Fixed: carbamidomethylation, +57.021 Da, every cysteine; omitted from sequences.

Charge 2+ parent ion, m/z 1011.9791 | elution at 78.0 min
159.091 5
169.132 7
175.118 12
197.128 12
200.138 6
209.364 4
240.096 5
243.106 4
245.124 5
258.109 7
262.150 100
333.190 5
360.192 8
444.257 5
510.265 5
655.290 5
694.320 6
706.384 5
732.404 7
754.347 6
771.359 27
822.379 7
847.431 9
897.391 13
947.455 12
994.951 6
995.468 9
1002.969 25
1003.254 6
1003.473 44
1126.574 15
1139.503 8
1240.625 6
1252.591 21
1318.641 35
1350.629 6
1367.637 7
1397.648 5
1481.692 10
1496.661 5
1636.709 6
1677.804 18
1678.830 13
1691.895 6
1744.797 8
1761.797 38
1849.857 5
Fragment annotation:
175.118 → y1 +R
262.150 → y2 +S
655.290 → y5 +FMD
897.391 → y7 +NQ
1139.503 → y9 +LE
1252.591 → y10 +I
1367.637 → y11 +D
1496.661 → y12 +E
947.455 → y15++ +QIR
258.109 → b2 +EQ
771.359 → b6
1126.574 → b9 +ILE
1240.625 → b10 +N
1761.797 → b14
245.124 → y2-NH3
240.096 → b2-H2O
510.265 → b4-NH3
754.347 → b6-NH3
1744.797 → b14-NH3
1002.969 → parent-H2O++
1003.473 → parent-NH3++
243.106 → internal NQ
Best candidate: EQIREDILENQFMDSR
Assignment confidence: 99%
Elemental formula: C84H135N25O31S
Precursor mass error: -2.0 ppm
Share of listed intensity explained: 64%
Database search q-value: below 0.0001
Organism: Homo sapiens
Order not fixed by the main ion series: I3-R4, L8-E9, F12-D14

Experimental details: organism=Homo sapiens. Sample details: material: retinal pigment epithelium, organelle-enriched fraction; clinical group: early AMD (Minnesota Grading System stage 2). Proteins were cut into peptides with trypsin. Measurements were performed with Orbitrap Fusion Lumos as the instrument.